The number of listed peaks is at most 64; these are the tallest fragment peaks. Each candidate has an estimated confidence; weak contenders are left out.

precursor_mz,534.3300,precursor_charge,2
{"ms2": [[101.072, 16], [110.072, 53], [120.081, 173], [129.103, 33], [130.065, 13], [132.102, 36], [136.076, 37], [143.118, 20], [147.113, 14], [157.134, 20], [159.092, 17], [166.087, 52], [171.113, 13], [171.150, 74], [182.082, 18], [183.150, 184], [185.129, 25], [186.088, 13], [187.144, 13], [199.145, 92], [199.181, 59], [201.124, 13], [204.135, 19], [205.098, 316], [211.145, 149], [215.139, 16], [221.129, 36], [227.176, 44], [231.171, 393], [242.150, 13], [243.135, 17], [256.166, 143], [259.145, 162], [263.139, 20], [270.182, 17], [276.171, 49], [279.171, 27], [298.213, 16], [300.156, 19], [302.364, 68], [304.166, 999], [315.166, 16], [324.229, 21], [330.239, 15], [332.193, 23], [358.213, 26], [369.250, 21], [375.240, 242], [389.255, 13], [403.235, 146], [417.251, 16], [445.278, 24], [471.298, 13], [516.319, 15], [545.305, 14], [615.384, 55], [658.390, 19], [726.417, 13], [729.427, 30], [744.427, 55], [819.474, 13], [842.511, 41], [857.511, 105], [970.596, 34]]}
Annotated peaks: 147.113 (y1 +K); 204.135 (y2 +G); 332.193 (y3 +Q); 445.278 (y4 +L); 615.384 (y6 +GL); 744.427 (y7 +E); 857.511 (y8 +L); 970.596 (y9 +L); 211.145 (b2 +PL); 324.229 (b3 +L); 129.103 (y1-H2O); 315.166 (y3-NH3); 726.417 (y7-H2O); 183.150 (a2); 101.072 (Q immonium)
Putative peptide: PLLEGLLQGK
P(correct): 0.98
Mods: none; Monoisotopic mass: 1066.6386 Da; Error: +6.4 ppm; Matched intensity: 17%; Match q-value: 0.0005; Specificity: one end was not made by the enzyme; Residues whose order the peaks leave open: G5-L6

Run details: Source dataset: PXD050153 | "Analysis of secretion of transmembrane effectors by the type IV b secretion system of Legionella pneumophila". The analysed material came from Legionella pneumophila. The sample was digested using trypsin. The mass spectrometer used was Q Exactive, with HCD as the fragmentation method.